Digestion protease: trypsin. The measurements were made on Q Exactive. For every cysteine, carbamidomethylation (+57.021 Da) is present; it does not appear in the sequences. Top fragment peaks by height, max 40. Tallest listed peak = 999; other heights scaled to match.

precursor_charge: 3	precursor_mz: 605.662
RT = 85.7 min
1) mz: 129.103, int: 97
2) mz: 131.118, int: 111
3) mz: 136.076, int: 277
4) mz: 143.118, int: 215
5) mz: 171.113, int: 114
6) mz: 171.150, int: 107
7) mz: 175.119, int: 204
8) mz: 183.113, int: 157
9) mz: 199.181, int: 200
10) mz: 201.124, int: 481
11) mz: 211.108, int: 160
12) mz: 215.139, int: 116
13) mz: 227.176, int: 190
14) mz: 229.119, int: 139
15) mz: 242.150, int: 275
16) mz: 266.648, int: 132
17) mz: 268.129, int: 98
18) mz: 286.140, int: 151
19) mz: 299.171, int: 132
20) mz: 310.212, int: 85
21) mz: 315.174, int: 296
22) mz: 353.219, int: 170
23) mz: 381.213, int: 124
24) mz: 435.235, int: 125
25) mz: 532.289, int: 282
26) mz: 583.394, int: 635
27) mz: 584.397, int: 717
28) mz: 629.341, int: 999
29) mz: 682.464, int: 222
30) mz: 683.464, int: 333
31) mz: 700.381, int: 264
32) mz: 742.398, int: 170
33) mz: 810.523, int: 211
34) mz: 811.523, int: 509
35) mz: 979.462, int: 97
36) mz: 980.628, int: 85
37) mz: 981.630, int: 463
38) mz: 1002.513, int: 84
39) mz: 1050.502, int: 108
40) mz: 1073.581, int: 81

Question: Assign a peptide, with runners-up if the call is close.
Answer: ILVETDAPYLAPPPYR 0.99

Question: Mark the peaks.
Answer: 629.341 = y5; 315.174 = y5^2+; 532.289 = y4; 136.076 = Y immonium; 700.381 = y6; 175.119 = y1; 199.181 = a2; 227.176 = b2; 742.398 = b7; 266.648 = y4^2+; 435.235 = y3; 1002.513 = b9; 1073.581 = y9
Probably mixed in: EVGLQVPLVVR, 2+, precursor 604.87. Ions: 229.119 = b2; 286.140 = b3; 583.394 = y5; 682.464 = y6; 810.523 = y7; 980.628 = y9